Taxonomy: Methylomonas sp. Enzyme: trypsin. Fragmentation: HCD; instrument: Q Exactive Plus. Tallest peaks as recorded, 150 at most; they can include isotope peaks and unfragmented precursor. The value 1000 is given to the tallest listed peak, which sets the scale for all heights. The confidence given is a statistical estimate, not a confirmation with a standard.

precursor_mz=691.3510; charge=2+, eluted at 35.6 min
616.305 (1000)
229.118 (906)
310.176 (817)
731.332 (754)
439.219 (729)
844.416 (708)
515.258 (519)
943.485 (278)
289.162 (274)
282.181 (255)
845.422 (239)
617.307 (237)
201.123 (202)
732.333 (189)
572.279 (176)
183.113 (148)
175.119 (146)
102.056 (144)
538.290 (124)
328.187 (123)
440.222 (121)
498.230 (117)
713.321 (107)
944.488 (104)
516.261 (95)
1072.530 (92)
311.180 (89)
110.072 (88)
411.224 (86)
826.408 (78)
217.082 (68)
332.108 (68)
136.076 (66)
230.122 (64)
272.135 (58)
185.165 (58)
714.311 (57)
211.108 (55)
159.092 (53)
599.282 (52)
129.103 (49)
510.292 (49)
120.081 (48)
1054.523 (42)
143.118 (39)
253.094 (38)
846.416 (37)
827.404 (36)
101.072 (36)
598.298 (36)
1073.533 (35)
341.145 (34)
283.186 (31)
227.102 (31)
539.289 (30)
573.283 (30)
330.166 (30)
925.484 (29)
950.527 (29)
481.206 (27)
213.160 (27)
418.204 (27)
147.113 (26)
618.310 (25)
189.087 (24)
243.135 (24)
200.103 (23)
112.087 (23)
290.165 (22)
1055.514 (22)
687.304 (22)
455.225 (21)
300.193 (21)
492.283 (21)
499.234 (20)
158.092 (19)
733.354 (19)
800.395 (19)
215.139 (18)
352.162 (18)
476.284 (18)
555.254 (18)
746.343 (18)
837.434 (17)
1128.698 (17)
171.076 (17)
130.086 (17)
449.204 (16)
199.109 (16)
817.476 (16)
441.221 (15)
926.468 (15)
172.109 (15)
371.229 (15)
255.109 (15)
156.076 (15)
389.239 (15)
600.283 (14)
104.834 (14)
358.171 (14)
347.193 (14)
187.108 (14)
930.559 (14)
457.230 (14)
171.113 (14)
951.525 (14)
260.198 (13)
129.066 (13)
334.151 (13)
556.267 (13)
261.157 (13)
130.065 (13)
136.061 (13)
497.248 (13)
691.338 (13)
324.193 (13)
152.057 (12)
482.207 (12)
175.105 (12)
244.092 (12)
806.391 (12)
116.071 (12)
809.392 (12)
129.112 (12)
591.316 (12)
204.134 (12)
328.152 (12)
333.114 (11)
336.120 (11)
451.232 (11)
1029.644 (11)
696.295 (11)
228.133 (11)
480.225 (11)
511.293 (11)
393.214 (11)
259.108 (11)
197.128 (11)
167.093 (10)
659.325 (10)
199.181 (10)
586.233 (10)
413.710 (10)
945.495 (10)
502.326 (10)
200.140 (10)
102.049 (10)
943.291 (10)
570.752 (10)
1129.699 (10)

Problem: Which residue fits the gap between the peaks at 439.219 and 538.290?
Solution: Delta = 99.071; match: valine (V) (residue mass 99.068).

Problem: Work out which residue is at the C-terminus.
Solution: R (arginine).

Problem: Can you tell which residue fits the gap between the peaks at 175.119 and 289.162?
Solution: Spacing 114.043 -> asparagine (N), residue mass 114.043.

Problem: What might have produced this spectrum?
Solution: [-17.0265]-QVVEVIDTPENR [0.99]

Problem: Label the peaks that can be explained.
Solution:
- immonium Q, 101.072
- immonium E, 102.056
- immonium R-NH3, 112.087
- y1-NH3, 158.092
- internal-TP-CO, 171.113
- y1, 175.119
- a2, 183.113
- internal-VI-CO, 185.165
- internal-DT-CO, 189.087
- internal-TP, 199.109
- internal-VE-CO, 201.123
- b2, 211.108
- internal-VI, 213.160
- internal-DT, 217.082
- internal-PE, 227.102
- internal-VE, 229.118
- internal-VE+i, 230.122
- internal-EN, 244.092
- y2-NH3, 272.135
- a3, 282.181
- a3+i, 283.186
- y2, 289.162
- y2+i, 290.165
- b3, 310.176
- b3+i, 311.180
- internal-TPE, 328.152
- internal-VVE, 328.187
- internal-IDT, 330.166
- internal-PEN, 341.145
- a4, 411.224
- y7-H2O²⁺, 413.710
- y3, 418.204
- b4, 439.219
- b4+i, 440.222
- b4+2i, 441.221
- internal-EVID, 457.230
- y4-H2O, 497.248
- y4-NH3, 498.230
- y4-NH3+i, 499.234
- a5, 510.292
- a5+i, 511.293
- y4, 515.258
- y4+i, 516.261
- b5, 538.290
- b5+i, 539.289
- y5-H2O, 598.298
- y5-NH3, 599.282
- y5-NH3+i, 600.283
- y5, 616.305
- y5+i, 617.307
- y5+2i, 618.310
- y6-H2O, 713.321
- y6-NH3, 714.311
- y6, 731.332
- y6+i, 732.333
- y7-H2O, 826.408
- y7-H2O+i, 827.404
- y7, 844.416
- y7+i, 845.422
- y8, 943.485
- y8+i, 944.488
- y8+2i, 945.495
- y9-H2O, 1054.523
- y9, 1072.530
- y9+i, 1073.533

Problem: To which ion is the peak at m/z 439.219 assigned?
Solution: That peak, m/z 439.219, is b4: the first 4 residues (QVVE), charge 1+.

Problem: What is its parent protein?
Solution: Large ribosomal subunit protein uL30 (rpmD, A0A177MLF3, Methylomonas methanica), residues 35 to 46 (not unique: other genes encoding it, 1).

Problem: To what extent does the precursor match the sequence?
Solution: Calculated m/z 691.3515 implies an error of -0.8 ppm.